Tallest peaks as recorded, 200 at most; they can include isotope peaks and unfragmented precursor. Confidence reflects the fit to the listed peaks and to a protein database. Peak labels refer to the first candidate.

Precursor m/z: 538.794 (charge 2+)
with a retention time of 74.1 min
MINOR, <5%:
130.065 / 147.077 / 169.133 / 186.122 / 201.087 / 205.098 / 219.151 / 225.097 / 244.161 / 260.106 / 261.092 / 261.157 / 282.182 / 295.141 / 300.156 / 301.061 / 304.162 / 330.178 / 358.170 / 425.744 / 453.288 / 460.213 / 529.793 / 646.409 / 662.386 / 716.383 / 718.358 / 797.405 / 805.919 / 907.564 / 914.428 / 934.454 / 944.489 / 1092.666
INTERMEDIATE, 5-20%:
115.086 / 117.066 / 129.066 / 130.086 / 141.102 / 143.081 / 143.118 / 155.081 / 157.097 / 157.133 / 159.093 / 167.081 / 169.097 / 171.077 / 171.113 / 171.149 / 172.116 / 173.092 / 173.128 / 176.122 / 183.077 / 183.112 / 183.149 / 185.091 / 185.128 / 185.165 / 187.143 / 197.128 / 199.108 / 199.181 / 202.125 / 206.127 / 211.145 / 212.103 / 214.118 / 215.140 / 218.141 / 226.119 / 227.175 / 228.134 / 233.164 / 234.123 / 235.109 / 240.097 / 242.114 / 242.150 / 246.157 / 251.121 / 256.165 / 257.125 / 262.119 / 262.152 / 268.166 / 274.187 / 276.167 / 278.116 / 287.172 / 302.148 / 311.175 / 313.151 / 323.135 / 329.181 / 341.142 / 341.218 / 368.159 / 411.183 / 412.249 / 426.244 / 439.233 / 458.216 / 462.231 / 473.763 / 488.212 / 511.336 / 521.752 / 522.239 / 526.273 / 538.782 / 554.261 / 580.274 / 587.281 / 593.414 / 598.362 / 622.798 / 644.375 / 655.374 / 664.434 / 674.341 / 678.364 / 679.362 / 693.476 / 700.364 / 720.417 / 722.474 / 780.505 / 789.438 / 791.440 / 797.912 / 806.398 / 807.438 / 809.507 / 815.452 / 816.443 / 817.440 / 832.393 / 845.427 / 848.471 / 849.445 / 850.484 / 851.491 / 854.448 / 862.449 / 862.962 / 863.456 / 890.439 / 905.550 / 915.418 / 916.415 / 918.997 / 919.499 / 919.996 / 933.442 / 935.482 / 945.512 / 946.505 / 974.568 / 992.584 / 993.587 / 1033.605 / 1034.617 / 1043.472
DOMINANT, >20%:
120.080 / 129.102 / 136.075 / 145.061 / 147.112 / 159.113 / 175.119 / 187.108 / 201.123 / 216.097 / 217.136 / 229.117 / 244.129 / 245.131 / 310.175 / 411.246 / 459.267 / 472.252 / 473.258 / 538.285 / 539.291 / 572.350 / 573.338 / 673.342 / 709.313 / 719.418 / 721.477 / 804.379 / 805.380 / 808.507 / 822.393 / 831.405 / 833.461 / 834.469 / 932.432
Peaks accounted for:
175.119 → y1
246.157 → y2
459.267 → y4
572.350 → y5
719.418 → y6
833.461 → y7
145.061 → b2
244.129 → b3
358.170 → b4
816.443 → y7-NH3
226.119 → b3-H2O
341.142 → b4-NH3
488.212 → b5-NH3
117.066 → a2
330.178 → a4
529.793 → prec-H2O++
120.080 → imm(F)
176.122 → y1 isotope
720.417 → y6 isotope
817.440 → y7-NH3 isotope
834.469 → y7 isotope
Candidate: SGVNFLNVAR (confident)
Modifications: none
Calculated monoisotopic mass: 1075.5774 Da
Share of listed intensity explained: 18%
Cleavages seen: 7 of 9
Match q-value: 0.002
From protein: Calcium-binding and coiled-coil domain-containing protein 1 (LOC100768405, A0A3L7IDI9)
Protein's organism: Cricetulus griseus
Stretches of unproven order: S1-G2, N7-V8
Likely also present: VSGALIRPLPSQQMFDHVR/4 at m/z 538.54, with b2 187.108, y2 274.187, y3 411.246, y4 526.273, y5 673.342, y6 804.379

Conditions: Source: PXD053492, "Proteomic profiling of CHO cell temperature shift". Sampled organism(s): Cricetulus griseus. Conditions of this sample: strain: CHO-K1 (monoclonal antibody producing); material: cells; medium: SFM-II; treatment: temperature shift to 31 °C. For digestion, trypsin was used. Spectra were acquired by HCD fragmentation; the instrument was Orbitrap Eclipse.